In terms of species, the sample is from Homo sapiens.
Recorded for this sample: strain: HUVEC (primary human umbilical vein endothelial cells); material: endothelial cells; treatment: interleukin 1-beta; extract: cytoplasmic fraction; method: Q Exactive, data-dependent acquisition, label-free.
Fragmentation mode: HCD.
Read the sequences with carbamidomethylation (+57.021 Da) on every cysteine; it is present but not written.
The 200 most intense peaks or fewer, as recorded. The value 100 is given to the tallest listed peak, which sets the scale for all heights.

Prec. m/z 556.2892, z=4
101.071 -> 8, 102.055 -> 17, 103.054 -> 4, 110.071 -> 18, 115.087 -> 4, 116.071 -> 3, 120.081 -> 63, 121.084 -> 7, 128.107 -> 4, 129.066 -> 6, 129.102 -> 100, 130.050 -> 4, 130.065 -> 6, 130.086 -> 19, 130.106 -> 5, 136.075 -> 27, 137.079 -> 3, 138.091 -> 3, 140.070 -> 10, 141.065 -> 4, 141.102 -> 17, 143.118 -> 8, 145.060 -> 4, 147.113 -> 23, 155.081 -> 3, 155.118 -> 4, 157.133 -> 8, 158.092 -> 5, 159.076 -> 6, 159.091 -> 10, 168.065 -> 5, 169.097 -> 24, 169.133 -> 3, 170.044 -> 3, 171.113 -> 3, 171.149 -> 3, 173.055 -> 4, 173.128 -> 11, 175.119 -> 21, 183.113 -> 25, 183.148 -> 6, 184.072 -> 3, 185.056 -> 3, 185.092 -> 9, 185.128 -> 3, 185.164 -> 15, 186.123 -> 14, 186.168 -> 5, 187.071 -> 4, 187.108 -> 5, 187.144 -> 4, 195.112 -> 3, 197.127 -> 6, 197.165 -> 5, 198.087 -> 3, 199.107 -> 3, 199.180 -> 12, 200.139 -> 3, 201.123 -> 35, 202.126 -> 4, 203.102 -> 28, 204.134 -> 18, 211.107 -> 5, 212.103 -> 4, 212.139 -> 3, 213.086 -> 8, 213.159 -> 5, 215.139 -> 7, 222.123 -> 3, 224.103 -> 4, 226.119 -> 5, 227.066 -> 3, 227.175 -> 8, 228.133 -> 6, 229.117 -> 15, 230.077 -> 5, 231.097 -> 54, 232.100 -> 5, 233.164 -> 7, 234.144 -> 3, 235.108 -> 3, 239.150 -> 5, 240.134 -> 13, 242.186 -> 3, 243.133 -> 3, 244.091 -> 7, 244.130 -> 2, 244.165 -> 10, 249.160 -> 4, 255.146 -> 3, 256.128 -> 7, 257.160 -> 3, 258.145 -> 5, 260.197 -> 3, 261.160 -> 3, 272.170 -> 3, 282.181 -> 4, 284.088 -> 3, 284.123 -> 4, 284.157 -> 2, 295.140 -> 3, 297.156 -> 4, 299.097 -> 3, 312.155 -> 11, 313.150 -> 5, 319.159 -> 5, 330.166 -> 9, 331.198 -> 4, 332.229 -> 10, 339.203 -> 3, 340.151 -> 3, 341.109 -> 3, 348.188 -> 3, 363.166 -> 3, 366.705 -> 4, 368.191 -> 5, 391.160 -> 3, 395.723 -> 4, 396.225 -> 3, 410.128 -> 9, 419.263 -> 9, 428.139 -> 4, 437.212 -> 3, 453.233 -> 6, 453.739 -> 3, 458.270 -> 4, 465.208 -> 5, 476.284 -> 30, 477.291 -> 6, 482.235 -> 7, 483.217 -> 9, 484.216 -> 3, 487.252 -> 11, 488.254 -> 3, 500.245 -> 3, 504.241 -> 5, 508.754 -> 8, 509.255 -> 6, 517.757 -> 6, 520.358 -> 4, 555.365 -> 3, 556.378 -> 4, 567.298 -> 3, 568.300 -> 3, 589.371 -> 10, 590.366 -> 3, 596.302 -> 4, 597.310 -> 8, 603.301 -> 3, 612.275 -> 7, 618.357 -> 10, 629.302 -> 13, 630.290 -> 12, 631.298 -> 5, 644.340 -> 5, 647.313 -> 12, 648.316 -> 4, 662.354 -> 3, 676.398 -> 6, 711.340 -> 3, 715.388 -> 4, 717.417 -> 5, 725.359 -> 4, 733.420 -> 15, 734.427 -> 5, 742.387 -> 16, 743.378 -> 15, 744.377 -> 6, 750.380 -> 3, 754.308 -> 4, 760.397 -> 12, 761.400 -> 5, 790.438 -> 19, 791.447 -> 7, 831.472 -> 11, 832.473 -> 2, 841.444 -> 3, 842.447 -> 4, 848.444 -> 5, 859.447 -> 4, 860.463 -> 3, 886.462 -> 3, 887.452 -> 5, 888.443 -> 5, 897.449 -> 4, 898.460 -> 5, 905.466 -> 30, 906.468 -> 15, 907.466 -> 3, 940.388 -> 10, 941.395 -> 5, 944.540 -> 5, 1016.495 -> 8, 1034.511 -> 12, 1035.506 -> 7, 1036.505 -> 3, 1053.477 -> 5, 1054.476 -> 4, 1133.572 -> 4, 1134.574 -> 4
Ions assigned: 101.071 = a(1); 102.055 = Imm-E; 120.081 = b(2)-18^2+; 186.123 = y(2)-18; 187.108 = y(2)-17; 197.127 = y(6)^3+; 204.134 = y(2); 230.077 = int N(+0.98)GG; 239.150 = b(2)-18; 240.134 = b(2)-17; 244.091 = int GAD; 257.160 = b(2); 258.145 = int GSL; 297.156 = b(3)-17; 312.155 = int VTE-18; 330.166 = int VTE; 332.229 = y(3); 368.191 = b(4)-17; 391.160 = int GADF; 395.723 = y(9)^2+; 396.225 = y(9)^2+ isotope; 419.263 = y(4); 453.233 = y(10)^2+; 453.739 = y(10)^2+ isotope; 458.270 = y(5)-18; 476.284 = y(5); 477.291 = y(5) isotope; 482.235 = b(5)-18; 483.217 = b(5)-17; 484.216 = b(5)-17 isotope; 500.245 = b(5); 508.754 = y(11)-18^2+; 509.255 = y(11)-18^2+ isotope; 517.757 = y(11)^2+; 567.298 = y(12)^2+; 589.371 = y(6); 629.302 = b(6)-18; 630.290 = b(6)-17; 631.298 = b(6)-17 isotope; 647.313 = b(6); 648.316 = b(6) isotope; 676.398 = y(7); 733.420 = y(8); 734.427 = y(8) isotope; 742.387 = b(7)-18; 743.378 = b(7)-17; 744.377 = b(7)-17 isotope; 760.397 = b(7); 761.400 = b(7) isotope; 790.438 = y(9); 791.447 = y(9) isotope; 841.444 = b(8)-18; 842.447 = b(8)-17; 887.452 = y(10)-18; 888.443 = y(10)-17; 905.466 = y(10); 906.468 = y(10) isotope; 907.466 = y(10) 2nd isotope; 1016.495 = y(11)-18; 1034.511 = y(11); 1035.506 = y(11) isotope; 1036.505 = y(11) 2nd isotope; 1133.572 = y(12); 1134.574 = y(12) isotope
Plausible peptides:
* QKGADFLVTEVEN(+0.98)GGSLGSKKG, 0.99
Molecular formula: C95H156N26O35; Error: +2.3 ppm; Intensity explained: 37%; Protein: Pyruvate kinase PKM (PKM, P14618); Protein positions: 187-208; Organism: Homo sapiens; Observed mass: 2221.128 Da